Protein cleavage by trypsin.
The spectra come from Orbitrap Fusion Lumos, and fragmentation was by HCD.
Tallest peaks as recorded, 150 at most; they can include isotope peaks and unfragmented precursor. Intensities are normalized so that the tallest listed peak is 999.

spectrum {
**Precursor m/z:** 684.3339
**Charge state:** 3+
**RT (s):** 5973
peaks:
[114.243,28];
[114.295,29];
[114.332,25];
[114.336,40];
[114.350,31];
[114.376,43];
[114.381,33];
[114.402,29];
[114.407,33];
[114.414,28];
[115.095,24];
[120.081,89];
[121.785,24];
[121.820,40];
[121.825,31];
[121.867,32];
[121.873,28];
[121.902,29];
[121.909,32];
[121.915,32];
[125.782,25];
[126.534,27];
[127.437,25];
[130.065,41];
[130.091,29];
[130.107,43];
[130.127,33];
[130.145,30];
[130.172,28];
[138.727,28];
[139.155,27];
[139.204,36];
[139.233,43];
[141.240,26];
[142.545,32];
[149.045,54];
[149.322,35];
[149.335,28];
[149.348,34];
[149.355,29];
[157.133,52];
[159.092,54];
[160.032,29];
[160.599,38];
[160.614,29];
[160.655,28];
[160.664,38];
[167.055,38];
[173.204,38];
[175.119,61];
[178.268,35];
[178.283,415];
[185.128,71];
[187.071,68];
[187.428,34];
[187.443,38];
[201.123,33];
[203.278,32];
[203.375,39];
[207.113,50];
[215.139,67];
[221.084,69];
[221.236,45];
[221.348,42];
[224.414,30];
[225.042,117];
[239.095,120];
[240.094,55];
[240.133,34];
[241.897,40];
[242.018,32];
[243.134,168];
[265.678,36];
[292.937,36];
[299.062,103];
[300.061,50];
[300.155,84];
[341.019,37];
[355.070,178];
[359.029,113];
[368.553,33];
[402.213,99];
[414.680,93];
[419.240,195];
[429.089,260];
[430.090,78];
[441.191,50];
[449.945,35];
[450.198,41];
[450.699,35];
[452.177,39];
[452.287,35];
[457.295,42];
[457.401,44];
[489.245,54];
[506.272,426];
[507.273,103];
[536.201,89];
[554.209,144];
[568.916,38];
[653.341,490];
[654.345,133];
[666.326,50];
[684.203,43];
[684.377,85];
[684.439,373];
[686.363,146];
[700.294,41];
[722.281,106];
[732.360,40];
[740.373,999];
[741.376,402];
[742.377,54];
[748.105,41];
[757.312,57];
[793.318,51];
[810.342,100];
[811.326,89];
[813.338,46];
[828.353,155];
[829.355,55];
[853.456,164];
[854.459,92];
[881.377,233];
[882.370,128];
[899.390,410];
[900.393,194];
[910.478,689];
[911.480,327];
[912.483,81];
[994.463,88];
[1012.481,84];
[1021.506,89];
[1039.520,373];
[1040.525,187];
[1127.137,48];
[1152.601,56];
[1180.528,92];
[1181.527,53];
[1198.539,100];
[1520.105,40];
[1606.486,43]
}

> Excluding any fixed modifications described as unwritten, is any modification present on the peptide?
No, nothing to report.

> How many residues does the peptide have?
18 amino acid residues.

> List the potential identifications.
QPEDTWAALEGLSFSPFR
Match probability: 0.99

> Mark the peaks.
- y6, 740.373
- y8, 910.478
- y5, 653.341
- y4, 506.272
- b8, 899.390
- y6 iso1, 741.376
- y9, 1039.520
- y8 iso1, 911.480
- b8-H2O, 881.377
- y3, 419.240
- b8 iso1, 900.393
- y9 iso1, 1040.525
- internal LE, 243.134
- y7, 853.456
- b7, 828.353
- b5-NH3, 554.209
- y5 iso1, 654.345
- b8-NH3, 882.370
- y4 iso1, 507.273
- b11, 1198.539
- b7-H2O, 810.342
- y3-NH3, 402.213
- b11-H2O, 1180.528
- y7 iso1, 854.459
- y9-H2O, 1021.506
- immonium F, 120.081
- b7-NH3, 811.326
- b9-H2O, 994.463
- b9, 1012.481
- internal LEG, 300.155
- y8 iso2, 912.483
- internal AL, 185.128
- internal EG, 187.071
- internal LE-CO, 215.139
- y1, 175.119
- b6, 757.312
- y10, 1152.601
- b7 iso1, 829.355
- immonium W, 159.092
- y6 iso2, 742.377
- y4-NH3, 489.245
- b11-H2O iso1, 1181.527
- internal AL-CO, 157.133
- internal PEDTWA, 700.294
- b4-H2O, 452.177
- internal LS, 201.123

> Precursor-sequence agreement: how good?
Computed m/z 684.3338, giving +0.1 ppm error.

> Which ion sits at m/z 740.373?
m/z 740.373: y6, the last 6 residues (SFSPFR), charge 1+.

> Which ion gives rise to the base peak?
The peak at m/z 740.373 is assigned to y6, which represents the last 6 residues (SFSPFR), charge 1+.